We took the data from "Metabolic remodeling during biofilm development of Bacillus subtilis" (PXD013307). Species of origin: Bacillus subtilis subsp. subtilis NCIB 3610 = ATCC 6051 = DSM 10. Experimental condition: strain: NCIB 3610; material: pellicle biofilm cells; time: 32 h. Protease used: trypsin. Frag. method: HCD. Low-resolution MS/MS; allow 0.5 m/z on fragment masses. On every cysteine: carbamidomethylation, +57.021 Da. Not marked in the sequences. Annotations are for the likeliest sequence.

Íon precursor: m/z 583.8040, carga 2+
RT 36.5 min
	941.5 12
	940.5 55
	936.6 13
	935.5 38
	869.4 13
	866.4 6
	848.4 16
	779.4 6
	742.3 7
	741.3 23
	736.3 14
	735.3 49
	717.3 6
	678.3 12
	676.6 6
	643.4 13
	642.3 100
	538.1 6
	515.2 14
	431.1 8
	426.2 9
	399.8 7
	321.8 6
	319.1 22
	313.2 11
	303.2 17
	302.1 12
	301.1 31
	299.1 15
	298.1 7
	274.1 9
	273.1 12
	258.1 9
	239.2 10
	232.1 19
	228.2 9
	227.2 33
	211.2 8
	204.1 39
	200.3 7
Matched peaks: 515.2 (y5), 258.1 (y5^2), 678.3 (y6 +Y), 735.3 (y7 +G), 848.4 (y8 +L), 935.5 (y9 +S), 232.1 (b2 +CA), 319.1 (b3 +S), 717.3 (y7-H2O), 301.1 (b3-H2O), 204.1 (a2), 736.3 (y7 isotope), 936.6 (y9 isotope)
Candidate peptides: {"CASLGYGLAVR": "99%"}
Backbone bonds with an ion: 5 of 10 | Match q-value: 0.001 | Species: Bacillus subtilis | Precursor neutral mass: 1165.593 Da | Residues the ladder does not order: C1-A2, G7-R11